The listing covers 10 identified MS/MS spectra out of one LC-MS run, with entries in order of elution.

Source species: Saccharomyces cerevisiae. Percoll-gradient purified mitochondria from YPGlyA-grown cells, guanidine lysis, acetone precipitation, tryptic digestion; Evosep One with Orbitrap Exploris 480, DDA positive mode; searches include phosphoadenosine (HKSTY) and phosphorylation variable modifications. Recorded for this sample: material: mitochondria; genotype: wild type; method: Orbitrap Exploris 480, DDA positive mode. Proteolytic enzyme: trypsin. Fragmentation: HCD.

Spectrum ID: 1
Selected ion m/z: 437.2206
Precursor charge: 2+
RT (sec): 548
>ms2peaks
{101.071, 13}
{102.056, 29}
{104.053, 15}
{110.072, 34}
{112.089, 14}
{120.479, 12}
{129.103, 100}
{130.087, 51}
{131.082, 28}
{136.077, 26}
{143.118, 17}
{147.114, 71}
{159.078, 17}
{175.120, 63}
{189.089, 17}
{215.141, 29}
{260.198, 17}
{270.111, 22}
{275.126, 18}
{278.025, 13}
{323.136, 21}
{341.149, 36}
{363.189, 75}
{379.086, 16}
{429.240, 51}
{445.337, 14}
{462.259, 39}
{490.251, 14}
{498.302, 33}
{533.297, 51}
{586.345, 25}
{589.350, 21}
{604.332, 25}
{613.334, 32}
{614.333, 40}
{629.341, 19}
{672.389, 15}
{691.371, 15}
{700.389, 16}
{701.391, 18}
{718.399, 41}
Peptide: [Gln->pyro-Glu]-QASAAVSEK
ID confidence: 99%
Not ruled out: n/a
Theoretical neutral mass: 872.4240 Da; Error: +3.1 ppm; Cleavages seen: 6 of 8
Peak assignments: Q immonium (101.071), E immonium (102.056), y1-H2O (129.103), y1-NH3 (130.087), y1 (147.114), b3 (270.111), b4-H2O (323.136), b4 (341.149), y3 (363.189), y4 (462.259), y5 (533.297), y6 (604.332), y7 (691.371)

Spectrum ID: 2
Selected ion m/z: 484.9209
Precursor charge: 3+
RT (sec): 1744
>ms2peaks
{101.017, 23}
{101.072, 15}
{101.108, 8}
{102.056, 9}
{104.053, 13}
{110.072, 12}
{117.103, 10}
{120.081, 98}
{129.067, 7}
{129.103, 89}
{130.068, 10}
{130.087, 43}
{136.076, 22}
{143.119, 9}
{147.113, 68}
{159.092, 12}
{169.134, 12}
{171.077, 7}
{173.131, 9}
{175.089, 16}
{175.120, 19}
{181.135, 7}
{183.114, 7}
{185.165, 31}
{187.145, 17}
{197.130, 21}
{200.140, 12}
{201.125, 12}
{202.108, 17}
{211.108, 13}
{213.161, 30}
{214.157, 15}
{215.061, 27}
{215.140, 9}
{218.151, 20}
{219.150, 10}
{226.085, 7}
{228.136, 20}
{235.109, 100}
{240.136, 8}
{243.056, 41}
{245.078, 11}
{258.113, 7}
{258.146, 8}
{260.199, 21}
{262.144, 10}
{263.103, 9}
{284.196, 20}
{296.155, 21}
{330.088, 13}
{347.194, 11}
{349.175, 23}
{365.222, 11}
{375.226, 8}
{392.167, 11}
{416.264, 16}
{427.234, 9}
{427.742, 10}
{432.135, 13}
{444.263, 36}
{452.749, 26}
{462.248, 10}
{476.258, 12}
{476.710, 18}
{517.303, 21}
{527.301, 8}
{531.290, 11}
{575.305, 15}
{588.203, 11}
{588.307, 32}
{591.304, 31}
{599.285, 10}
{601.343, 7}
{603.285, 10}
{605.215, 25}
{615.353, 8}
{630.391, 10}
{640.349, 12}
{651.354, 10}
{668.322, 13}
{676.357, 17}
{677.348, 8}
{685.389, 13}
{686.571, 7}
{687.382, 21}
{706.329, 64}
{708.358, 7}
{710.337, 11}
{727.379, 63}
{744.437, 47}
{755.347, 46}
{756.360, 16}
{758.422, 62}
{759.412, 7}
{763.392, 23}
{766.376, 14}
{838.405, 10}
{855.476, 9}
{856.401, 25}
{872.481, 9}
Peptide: KAPFM[Oxidation]VSTIDAEK
ID confidence: 99%
Not ruled out: n/a
Theoretical neutral mass: 1451.7330 Da; Error: +5.4 ppm; Cleavages seen: 8 of 12
Peak assignments: a1 (101.108), E immonium (102.056), M immonium (104.053), F immonium (120.081), y1-H2O (129.103), y2-NH3²⁺ (130.068), y1-NH3 (130.087), y1 (147.113), b2-NH3 (183.114), b2 (200.140), y2-H2O (258.146), b5²⁺ (296.155), y3 (347.194), PFM[Oxidation] internal (392.167), b4-NH3 (427.234), b4 (444.263), b5-CH4SO (527.301), y5 (575.305), b5 (591.304), y6 (676.357), y7 (763.392)

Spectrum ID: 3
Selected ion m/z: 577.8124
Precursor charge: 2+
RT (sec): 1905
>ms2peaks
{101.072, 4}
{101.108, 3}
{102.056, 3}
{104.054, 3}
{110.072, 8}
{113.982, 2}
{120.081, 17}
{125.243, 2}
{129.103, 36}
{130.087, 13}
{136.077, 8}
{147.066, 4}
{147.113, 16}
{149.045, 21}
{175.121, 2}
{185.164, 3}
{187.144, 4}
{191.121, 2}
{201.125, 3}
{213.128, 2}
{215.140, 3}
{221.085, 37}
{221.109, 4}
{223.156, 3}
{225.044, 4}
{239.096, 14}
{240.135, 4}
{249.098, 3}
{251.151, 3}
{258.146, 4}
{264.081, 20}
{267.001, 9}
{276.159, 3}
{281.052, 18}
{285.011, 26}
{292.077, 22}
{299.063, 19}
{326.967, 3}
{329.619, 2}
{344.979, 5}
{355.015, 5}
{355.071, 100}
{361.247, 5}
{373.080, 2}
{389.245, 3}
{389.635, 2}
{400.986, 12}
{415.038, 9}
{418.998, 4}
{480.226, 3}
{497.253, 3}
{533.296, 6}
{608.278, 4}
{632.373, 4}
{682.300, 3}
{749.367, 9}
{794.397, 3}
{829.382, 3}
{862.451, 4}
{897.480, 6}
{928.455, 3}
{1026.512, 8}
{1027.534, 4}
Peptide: KEEYMLTIK
ID confidence: 90%
Not ruled out: n/a
Theoretical neutral mass: 1153.6053 Da; Error: +4.3 ppm; Cleavages seen: 3 of 8
Peak assignments: a1 (101.108), E immonium (102.056), M immonium (104.054), y1-H2O (129.103), y1-NH3 (130.087), Y immonium (136.077), y1 (147.113), b2-H2O (240.135), b2 (258.146), y3 (361.247), y7 (897.480)

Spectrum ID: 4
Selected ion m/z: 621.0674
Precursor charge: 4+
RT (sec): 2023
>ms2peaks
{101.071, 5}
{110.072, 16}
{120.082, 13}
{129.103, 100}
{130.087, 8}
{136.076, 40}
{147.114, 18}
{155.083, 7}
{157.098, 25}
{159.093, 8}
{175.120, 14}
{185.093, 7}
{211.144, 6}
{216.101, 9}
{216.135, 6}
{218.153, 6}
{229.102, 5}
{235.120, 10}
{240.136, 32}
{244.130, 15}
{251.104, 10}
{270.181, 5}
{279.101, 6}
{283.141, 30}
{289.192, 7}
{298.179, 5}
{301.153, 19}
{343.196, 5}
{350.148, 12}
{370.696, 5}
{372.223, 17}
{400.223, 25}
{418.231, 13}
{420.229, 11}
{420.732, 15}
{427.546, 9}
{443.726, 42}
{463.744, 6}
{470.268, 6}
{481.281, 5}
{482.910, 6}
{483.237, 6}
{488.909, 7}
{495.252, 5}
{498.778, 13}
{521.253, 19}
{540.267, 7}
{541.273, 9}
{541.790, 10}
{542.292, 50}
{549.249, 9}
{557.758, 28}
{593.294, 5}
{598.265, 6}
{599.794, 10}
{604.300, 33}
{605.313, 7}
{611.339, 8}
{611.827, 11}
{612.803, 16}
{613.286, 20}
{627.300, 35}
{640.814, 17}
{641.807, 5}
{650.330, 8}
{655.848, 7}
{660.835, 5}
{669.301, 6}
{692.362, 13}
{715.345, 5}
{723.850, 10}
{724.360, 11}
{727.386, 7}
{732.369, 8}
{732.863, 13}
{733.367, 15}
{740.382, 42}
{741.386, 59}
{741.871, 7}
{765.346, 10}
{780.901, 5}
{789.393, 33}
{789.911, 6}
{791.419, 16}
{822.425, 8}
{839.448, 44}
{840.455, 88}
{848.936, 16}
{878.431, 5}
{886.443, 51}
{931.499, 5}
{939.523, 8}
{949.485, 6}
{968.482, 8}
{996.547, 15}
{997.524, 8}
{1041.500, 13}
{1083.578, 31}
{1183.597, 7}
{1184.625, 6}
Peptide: EKPMLHNVPHDPSLPGQWEAAK
ID confidence: 99%
Not ruled out: n/a
Theoretical neutral mass: 2480.2271 Da; Error: +5.4 ppm; Cleavages seen: 11 of 21
Peak assignments: Q immonium (101.071), H immonium (110.072), y1-H2O (129.103), y1-NH3 (130.087), y1 (147.114), W immonium (159.093), y2 (218.153), b2-H2O (240.136), PGQ internal (283.141), y3 (289.192), PSL internal (298.179), PHD internal (350.148), y4-H2O (400.223), y4 (418.231), y8²⁺ (443.726), PGQWE internal (598.265), y5 (604.300), b11-H2O²⁺ (640.814), PGQWEA internal (669.301), PMLHNV internal (692.362), y6-NH3 (715.345), y6 (732.369), b13-H2O²⁺ (732.863), b13-H2O²⁺ M+1 (733.367), b13²⁺ (741.871), y7 (789.393), y8 (886.443), b8-H2O (931.499), b8 (949.485), b10 (1183.597)

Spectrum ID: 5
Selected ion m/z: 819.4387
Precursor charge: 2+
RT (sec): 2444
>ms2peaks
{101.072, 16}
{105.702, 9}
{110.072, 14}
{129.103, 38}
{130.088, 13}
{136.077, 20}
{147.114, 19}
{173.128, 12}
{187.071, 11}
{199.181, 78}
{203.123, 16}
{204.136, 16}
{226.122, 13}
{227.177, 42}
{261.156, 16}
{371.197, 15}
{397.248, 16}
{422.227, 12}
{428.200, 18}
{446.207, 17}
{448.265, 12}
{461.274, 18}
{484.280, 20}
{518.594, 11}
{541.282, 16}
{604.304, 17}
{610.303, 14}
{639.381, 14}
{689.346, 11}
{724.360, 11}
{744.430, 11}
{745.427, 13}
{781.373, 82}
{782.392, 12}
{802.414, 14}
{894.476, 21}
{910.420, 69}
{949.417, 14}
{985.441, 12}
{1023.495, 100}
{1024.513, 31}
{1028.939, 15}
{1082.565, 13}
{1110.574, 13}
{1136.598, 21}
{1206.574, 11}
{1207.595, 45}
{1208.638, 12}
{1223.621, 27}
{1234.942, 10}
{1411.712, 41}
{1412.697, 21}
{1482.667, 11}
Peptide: ILSTSILEGNSTSSTK
ID confidence: 99%
Not ruled out: n/a
Theoretical neutral mass: 1636.8519 Da; Error: +6.7 ppm; Cleavages seen: 10 of 15
Peak assignments: y1-H2O (129.103), y1-NH3 (130.088), y1 (147.114), EG internal (187.071), a2 (199.181), b2 (227.177), b4-H2O (397.248), y4 (422.227), b5-H2O (484.280), y6 (610.303), y7 (724.360), y8 (781.373), y9 (910.420), y10 (1023.495), y11 (1136.598), y12 (1223.621), y14 (1411.712)

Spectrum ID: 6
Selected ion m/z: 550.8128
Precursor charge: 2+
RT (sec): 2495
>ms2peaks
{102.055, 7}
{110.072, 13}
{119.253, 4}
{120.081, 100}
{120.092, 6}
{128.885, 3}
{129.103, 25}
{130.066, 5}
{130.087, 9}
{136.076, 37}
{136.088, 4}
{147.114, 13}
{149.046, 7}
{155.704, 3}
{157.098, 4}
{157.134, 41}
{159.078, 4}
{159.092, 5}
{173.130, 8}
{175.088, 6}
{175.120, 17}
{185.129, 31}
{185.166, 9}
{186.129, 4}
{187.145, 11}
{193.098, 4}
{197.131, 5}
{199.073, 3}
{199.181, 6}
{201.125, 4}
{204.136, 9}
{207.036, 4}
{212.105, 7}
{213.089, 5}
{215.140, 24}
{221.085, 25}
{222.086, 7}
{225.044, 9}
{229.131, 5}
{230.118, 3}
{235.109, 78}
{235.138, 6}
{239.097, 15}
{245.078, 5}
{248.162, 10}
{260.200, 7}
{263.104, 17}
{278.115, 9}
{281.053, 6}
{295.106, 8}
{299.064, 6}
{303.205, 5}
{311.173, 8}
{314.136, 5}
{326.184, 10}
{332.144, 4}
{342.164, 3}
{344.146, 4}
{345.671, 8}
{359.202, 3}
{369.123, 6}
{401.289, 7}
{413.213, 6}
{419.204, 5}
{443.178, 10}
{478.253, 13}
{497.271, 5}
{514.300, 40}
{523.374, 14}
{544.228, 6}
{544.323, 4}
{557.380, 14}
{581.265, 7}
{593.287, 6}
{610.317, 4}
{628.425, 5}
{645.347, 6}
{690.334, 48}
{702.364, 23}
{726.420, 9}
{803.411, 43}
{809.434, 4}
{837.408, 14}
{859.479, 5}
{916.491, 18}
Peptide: ALITGMPNVGK
ID confidence: 99%
Not ruled out: n/a
Theoretical neutral mass: 1099.6060 Da; Error: +4.6 ppm; Cleavages seen: 8 of 10
Peak assignments: y1-H2O (129.103), y1-NH3 (130.087), y1 (147.114), a2 (157.134), b2 (185.129), y2 (204.136), y3 (303.205), PNV internal (311.173), y5-NH3 (497.271), y5 (514.300), y6 (645.347), y7 (702.364), y8 (803.411), y9 (916.491)

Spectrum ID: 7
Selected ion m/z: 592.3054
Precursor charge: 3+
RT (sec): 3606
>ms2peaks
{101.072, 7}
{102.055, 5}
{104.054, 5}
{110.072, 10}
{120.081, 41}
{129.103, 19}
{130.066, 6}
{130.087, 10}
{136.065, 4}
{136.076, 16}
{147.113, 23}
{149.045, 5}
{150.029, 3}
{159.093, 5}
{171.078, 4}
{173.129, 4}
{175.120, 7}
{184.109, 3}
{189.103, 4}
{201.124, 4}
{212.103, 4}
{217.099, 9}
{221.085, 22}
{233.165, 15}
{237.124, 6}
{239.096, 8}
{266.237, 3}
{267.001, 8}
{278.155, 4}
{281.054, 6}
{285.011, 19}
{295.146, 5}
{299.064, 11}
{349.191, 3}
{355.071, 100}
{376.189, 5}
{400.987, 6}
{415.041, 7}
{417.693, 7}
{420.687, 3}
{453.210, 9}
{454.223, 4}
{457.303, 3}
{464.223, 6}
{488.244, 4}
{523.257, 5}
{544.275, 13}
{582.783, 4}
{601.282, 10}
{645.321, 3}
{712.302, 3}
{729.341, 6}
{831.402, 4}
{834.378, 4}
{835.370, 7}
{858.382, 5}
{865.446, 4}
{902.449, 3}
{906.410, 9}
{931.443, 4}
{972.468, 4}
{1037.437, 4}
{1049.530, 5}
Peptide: LFQLSHFAWTPANDK
ID confidence: 90%
Not ruled out: n/a
Theoretical neutral mass: 1773.8839 Da; Error: +5.9 ppm; Cleavages seen: 6 of 14
Peak assignments: Q immonium (101.072), H immonium (110.072), F immonium (120.081), y1-H2O (129.103), y1-NH3 (130.087), y1 (147.113), W immonium (159.093), a2 (233.165), y3 (376.189), y5 (544.275), y6 (645.321), y7 (831.402), y8 (902.449)

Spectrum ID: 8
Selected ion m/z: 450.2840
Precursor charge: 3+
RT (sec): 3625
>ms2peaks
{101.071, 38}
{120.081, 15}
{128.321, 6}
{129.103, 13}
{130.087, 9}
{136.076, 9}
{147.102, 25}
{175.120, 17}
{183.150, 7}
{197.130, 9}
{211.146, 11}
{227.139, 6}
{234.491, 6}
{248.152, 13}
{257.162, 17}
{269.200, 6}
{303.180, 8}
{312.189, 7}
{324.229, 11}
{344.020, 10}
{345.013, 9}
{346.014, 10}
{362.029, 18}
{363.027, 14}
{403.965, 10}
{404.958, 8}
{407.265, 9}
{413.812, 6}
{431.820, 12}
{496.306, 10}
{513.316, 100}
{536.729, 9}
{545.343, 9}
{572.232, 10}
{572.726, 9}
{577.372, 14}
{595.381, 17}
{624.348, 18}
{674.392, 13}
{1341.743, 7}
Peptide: VPIITALQPLQR
ID confidence: 90%
Not ruled out: n/a
Theoretical neutral mass: 1347.8238 Da; Error: +4.7 ppm; Cleavages seen: 5 of 11
Peak assignments: Q immonium (101.071), y1 (175.120), b2 (197.130), y4²⁺ (257.162), y2 (303.180), PII internal (324.229), y4 (513.316), b6-H2O (577.372), b6 (595.381), y5-NH3 (624.348)

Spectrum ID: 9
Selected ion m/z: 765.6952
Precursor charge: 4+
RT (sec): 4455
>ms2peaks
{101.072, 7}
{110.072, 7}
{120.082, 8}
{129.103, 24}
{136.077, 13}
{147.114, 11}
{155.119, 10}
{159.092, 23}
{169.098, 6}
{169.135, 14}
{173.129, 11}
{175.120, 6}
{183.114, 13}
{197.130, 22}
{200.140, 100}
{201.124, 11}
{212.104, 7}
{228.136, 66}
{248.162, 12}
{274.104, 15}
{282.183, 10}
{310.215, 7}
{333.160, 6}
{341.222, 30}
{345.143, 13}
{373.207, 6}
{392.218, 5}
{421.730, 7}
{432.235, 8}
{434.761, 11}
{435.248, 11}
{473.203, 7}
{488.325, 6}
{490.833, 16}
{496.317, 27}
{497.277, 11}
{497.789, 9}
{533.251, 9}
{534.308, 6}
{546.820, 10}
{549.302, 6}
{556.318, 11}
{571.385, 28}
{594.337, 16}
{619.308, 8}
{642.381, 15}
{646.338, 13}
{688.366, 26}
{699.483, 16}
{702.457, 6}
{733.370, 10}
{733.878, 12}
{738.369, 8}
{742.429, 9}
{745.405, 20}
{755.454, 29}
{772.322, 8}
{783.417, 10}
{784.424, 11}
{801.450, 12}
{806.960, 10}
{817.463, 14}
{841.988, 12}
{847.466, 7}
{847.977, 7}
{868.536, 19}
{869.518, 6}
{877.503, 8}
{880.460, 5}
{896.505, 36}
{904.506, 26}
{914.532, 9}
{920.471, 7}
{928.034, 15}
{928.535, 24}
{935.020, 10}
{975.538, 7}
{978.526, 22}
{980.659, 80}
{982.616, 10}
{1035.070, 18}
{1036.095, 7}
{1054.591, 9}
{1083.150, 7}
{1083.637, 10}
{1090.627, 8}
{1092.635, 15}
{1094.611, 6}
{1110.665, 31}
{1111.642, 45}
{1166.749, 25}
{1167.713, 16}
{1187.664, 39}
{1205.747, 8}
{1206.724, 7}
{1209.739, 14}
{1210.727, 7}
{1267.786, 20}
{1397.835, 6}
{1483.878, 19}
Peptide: KAFHELGIPVIPNPSHIVPVLIGNADLAK
ID confidence: 90%
Not ruled out: n/a
Theoretical neutral mass: 3058.7332 Da; Error: +6.1 ppm; Cleavages seen: 13 of 28
Peak assignments: H immonium (110.072), F immonium (120.082), y1-H2O (129.103), y1 (147.114), b2-NH3 (183.114), b2 (200.140), y2-NH3 (201.124), IPV internal (310.215), b7²⁺ (392.218), b9²⁺ (497.277), PNPSH internal (533.251), b15³⁺ (534.308), b10²⁺ (546.820), PNPSHI internal (646.338), y7 (688.366), b7 (783.417), y8-NH3 (784.424), y8 (801.450), b8 (896.505), y9 (914.532), y18²⁺ (928.034), y18²⁺ M+1 (928.535), b18²⁺ (975.538), b10 (1092.635), y11 (1110.665), b23-NH3²⁺ (1206.724), y12 (1209.739)

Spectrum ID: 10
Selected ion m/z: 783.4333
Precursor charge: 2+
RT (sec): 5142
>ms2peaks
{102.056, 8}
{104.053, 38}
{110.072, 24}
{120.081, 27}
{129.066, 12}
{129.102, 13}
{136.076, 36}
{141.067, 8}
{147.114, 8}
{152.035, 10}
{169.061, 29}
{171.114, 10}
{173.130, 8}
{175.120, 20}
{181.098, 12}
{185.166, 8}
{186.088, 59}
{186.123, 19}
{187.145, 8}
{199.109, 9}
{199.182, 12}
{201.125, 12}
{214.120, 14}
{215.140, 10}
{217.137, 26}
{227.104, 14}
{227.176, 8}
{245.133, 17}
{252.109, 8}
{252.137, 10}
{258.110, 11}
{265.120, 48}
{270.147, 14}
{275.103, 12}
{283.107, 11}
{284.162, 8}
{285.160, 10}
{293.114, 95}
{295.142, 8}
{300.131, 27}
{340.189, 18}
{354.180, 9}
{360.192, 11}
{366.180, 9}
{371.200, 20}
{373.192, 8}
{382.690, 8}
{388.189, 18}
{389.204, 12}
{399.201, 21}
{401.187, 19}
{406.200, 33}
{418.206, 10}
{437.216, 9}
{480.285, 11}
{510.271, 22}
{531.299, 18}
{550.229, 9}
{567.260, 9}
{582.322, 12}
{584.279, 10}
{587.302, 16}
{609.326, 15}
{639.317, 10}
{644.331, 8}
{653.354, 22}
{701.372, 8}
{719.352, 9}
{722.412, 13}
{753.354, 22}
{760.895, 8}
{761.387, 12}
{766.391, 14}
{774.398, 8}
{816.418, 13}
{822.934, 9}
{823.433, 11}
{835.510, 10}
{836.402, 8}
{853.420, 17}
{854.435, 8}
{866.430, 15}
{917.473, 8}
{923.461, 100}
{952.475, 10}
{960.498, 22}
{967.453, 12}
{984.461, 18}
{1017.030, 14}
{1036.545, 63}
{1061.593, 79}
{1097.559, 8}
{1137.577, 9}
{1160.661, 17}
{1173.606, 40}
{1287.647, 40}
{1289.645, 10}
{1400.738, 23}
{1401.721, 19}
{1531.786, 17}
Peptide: EYIVPEILEAYVK
ID confidence: 99%
Not ruled out: n/a
Theoretical neutral mass: 1564.8389 Da; Error: +8.4 ppm; Cleavages seen: 7 of 12
Peak assignments: a1 (102.056), y1-H2O (129.102), Y immonium (136.076), y1 (147.114), a2 (265.120), b2-H2O (275.103), b2 (293.114), PEI internal (340.189), b3-H2O (388.189), b3 (406.200), y4 (480.285), y9²⁺ (531.299), y5 (609.326), PEILEA internal (653.354), y6 (722.412), y9 (1061.593), y10 (1160.661)